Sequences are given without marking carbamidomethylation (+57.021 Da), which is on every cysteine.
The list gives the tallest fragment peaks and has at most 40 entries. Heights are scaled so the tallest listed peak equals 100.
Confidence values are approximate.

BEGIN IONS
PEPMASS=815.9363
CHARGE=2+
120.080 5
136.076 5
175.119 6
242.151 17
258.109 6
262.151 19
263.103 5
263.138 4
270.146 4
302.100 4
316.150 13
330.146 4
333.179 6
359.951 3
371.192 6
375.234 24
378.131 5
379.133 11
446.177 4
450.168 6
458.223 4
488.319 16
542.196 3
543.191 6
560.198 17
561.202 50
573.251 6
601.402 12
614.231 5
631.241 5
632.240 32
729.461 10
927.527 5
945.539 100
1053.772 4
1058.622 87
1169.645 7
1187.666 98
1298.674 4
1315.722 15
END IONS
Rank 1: SDLQELESQLLLSR
Est. probability: 0.99
Modifications: none | Elemental formula: C69H119N19O26 | Calculated mass: 1629.8574 Da | Precursor error: +0.4 ppm | Intensity explained: 70% | Cleavages seen: 10 of 13 | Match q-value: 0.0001 | Order taken from the database: S1-L3, E7-S8
Ions assigned:
| m/z | ion |
|---|---|
| 175.119 | y1+ |
| 242.151 | internal LQ |
| 258.109 | internal QE |
| 262.151 | y2+ |
| 316.150 | b3+ |
| 371.192 | internal LQE |
| 375.234 | y3+ |
| 458.223 | internal LESQ |
| 488.319 | y4+ |
| 573.251 | b5+ |
| 601.402 | y5+ |
| 729.461 | y6+ |
| 927.527 | y8-H2O+ |
| 945.539 | y8+ |
| 1058.622 | y9+ |
| 1169.645 | y10-H2O+ |
| 1187.666 | y10+ |
| 1315.722 | y11+ |

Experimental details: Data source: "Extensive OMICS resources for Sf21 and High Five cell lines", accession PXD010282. Species in the dataset: Spodoptera frugiperda and Trichoplusia ni. Digestion of the proteins employed trypsin. The software merged each recognised isotope cluster into one peak at charge 1.